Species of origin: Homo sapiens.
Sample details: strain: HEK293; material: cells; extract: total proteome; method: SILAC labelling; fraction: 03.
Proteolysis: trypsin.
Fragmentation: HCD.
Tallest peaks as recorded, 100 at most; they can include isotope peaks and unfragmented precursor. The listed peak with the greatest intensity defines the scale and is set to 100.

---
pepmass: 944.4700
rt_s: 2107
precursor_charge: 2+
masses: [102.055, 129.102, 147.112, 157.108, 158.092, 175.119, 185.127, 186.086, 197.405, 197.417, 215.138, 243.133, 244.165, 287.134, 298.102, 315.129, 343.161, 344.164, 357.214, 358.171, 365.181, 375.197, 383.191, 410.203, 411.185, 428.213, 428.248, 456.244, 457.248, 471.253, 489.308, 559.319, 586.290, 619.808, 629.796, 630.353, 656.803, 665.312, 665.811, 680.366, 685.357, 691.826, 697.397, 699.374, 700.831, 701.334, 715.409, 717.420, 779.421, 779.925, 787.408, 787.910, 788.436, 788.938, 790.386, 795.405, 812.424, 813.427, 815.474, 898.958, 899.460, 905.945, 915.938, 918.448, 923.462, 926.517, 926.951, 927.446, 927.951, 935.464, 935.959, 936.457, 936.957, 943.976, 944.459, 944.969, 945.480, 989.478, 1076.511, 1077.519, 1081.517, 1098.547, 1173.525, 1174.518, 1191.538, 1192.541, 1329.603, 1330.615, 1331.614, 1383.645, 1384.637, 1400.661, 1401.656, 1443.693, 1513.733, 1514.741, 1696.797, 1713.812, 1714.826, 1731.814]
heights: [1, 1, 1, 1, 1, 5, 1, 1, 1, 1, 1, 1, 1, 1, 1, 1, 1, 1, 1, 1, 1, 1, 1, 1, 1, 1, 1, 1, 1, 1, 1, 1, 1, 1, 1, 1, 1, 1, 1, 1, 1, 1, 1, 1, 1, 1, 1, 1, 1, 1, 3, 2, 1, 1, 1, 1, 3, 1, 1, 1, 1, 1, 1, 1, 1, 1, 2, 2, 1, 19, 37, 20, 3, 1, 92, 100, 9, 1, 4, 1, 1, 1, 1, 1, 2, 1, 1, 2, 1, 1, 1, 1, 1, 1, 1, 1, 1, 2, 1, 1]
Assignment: QGELIRDSAQC[+57.0215]AAIAER (0.99)
Mods: carbamidomethylation on C11; Molecular formula: C76H130N26O28S; Matched intensity: 37%; Protein: NudC domain-containing protein 1 (NUDCD1, Q96RS6); Protein positions: 366-382; Protein's organism: Homo sapiens; Neutral mass: 1886.925 Da; Residues whose order the peaks leave open: Q1-G2, I5-R6, A15-E16
Explained peaks:
- immonium E, 102.055
- y1-H2O+, 157.108
- a2+, 158.092
- y1+, 175.119
- AI internal, 185.127
- b2+, 186.086
- EL-CO internal, 215.138
- EL internal, 243.133
- a3+, 287.134
- b3-NH3+, 298.102
- b3+, 315.129
- y3-NH3+, 358.171
- y3+, 375.197
- b4-H2O+, 410.203
- b4-NH3+, 411.185
- b4+, 428.213
- y4-NH3+, 471.253
- y5+, 559.319
- b11++, 629.796
- y6+, 630.353
- b12-NH3++, 656.803
- b12++, 665.312
- b12++ isotope, 665.811
- b6-NH3+, 680.366
- b13-H2O++, 691.826
- b6+, 697.397
- b13++, 700.831
- b13++ isotope, 701.334
- y14++, 787.408
- y14++ isotope, 787.910
- y7+, 790.386
- b7-NH3+, 795.405
- b7+, 812.424
- b7+ isotope, 813.427
- b8+, 899.460
- y8+, 918.448
- precursor-H2O++, 935.464
- precursor-NH3++, 935.959
- precursor-NH3++ isotope, 936.457
- precursor-NH3++ 2nd isotope, 936.957
- y9+, 989.478
- y10+, 1076.511
- y10+ isotope, 1077.519
- b10-NH3+, 1081.517
- b10+, 1098.547
- y11-H2O+, 1173.525
- y11-NH3+, 1174.518
- y11+, 1191.538
- y11+ isotope, 1192.541
- b12+, 1329.603
- y12-NH3+, 1330.615
- y12-NH3+ isotope, 1331.614
- b13+, 1400.661
- b13+ isotope, 1401.656
- y13-NH3+, 1443.693
- b14+, 1513.733
- b14+ isotope, 1514.741
- b16-NH3+, 1696.797
- b16+, 1713.812
- b16+ isotope, 1714.826